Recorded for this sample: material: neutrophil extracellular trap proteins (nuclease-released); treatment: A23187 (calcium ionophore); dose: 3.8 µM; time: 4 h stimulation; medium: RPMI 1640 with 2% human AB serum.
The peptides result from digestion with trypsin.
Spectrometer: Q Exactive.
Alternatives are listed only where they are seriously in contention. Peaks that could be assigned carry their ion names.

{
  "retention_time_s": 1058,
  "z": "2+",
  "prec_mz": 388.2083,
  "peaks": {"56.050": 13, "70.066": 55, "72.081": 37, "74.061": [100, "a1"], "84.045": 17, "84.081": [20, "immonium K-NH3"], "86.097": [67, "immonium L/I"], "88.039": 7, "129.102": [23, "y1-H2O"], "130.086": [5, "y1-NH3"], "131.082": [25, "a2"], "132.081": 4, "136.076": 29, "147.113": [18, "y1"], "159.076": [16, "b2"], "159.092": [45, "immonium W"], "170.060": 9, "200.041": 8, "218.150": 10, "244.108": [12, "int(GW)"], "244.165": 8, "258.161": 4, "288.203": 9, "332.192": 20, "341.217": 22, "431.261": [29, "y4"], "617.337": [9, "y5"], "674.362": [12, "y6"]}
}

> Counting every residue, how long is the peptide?
The peptide has 7 residues.

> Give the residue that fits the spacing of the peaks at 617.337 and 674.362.
The observed gap, 57.025, agrees with the residue mass of glycine (G), 57.021.

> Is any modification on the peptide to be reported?
No, none.

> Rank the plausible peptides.
TGWGNLK
Estimated confidence: 98%

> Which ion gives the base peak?
It is a1 at m/z 74.061: the first residue (T), charge 1+, minus CO.

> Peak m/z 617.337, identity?
The signal at m/z 617.337 is annotated y5: the last 5 residues (WGNLK), charge 1+.